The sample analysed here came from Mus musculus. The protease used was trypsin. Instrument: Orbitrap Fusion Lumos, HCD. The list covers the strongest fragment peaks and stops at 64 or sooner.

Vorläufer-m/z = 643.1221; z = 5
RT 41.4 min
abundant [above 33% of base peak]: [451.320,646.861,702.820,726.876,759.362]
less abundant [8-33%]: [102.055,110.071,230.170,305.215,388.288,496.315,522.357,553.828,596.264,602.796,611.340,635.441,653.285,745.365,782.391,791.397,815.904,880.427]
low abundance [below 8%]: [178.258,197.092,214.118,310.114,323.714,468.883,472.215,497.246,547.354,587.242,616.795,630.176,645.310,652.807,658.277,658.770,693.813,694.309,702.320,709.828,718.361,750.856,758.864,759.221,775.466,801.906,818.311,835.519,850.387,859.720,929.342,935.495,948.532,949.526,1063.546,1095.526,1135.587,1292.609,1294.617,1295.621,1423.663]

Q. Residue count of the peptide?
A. 22 amino acid residues.

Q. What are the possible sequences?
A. VNK(+304.21)EC(+57.02)C(+57.02)HGDLLEC(+57.02)ADDRAELAK(+304.21) (confidence 99%)

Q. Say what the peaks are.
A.
y1 +K(+304.21) 451.320
y2 +A 522.357
y3 +L 635.441
y5 +AE 835.519
y6²⁺ +R 496.315
y7²⁺ +D 553.828
y8²⁺ +D 611.340
y9²⁺ +A 646.861
y10²⁺ +C(+57.02) 726.876
y11²⁺ +E 791.397
b2 +VN 214.118
b3²⁺ +K(+304.21) 323.714
b4 +E 775.466
b5 +C(+57.02) 935.495
b6 +C(+57.02) 1095.526
b7²⁺ +H 616.795
b8²⁺ +G 645.310
b9²⁺ +D 702.820
b9³⁺ 468.883
b10²⁺ +L 759.362
b11²⁺ +L 815.904
b12²⁺ +E 880.427
b19³⁺ 859.720
y10-NH3²⁺ 718.361
y11-H2O²⁺ 782.391
b2-NH3 197.092
b9-H2O²⁺ 693.813
b9-NH3²⁺ 694.309
int HGD 310.114
int DRAE 472.215
int NK(+304.21) 547.354
imm(E) 102.055
imm(H) 110.071
tag ion 305.215

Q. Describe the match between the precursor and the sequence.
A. Compared with the calculated m/z (643.1216), the error amounts to +0.8 ppm.

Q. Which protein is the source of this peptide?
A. Albumin (Alb, P07724), residues 265 to 286.

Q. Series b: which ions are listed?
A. b2, b3, b4, b5, b6, b7, b8, b9, b10, b11, b12 and b19.